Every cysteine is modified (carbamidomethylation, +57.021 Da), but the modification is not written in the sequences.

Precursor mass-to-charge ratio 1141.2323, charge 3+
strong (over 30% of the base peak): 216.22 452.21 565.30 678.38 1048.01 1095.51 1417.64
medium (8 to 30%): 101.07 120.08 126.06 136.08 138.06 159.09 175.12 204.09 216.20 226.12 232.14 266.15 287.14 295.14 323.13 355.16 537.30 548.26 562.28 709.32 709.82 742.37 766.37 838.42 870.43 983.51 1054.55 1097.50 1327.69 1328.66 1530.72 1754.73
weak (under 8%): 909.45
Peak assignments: 101.07 = imm(Q), 136.08 = imm(Y), 159.09 = imm(W), 175.12 = y1, 226.12 = int(PAG), 232.14 = y2, 266.15 = int(PPA), 287.14 = b3, 323.13 = int(PN(-nh3)GA), 355.16 = int(PAGE), 452.21 = int(PPAGE), 548.26 = y9^2, 562.28 = y5, 565.30 = int(PPAGEI), 709.32 = y13^2, 709.82 = y13^2 iso1, 742.37 = b8, 838.42 = y7, 870.43 = b9, 983.51 = b10, 1048.01 = y20^2, 1054.55 = b11, 1095.51 = y9, 1417.64 = y13, 1530.72 = y14
Proposed sequence: SAQLGDAVQLACLPPAGEILPN(-nh3)GAPCYISGWGR [0.35]

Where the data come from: Species listed for the study: Homo sapiens and Mus musculus. Proteins were cut into peptides with trypsin. Acquired with HCD fragmentation.